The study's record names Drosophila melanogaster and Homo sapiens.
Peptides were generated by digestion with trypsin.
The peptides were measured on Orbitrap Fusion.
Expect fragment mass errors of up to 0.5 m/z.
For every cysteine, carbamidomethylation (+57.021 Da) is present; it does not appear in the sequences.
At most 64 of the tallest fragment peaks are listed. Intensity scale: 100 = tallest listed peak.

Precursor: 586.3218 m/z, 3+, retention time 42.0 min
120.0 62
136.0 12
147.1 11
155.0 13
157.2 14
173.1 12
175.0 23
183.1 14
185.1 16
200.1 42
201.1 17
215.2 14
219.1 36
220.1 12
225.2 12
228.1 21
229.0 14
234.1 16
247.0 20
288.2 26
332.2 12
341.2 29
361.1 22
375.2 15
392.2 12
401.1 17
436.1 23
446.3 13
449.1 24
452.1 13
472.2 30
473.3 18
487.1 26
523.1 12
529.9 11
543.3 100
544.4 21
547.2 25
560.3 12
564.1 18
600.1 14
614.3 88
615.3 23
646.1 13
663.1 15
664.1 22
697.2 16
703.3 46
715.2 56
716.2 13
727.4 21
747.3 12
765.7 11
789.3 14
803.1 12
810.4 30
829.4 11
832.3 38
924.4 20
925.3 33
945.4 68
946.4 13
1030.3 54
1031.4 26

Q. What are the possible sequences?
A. {"M(+15.99)PLELDLSDLAAAILR": "99%"}

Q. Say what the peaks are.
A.
543.3,y5
614.3,y6
120.0,a1
715.2,b6
1030.3,b9
472.2,y4
288.2,y2
487.1,b4
1031.4,b9+i
449.1,b8-H2O^2
615.3,y6+i
175.0,y1
727.4,y7
544.4,y5+i
401.1,y3
600.1,b5
716.2,b6+i

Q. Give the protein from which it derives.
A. Msr-110, isoform C (Msr-110, Q8IQ63, Drosophila melanogaster), residues 178 to 193; the same sequence is also encoded elsewhere (other genes: 1).

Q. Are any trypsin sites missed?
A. None.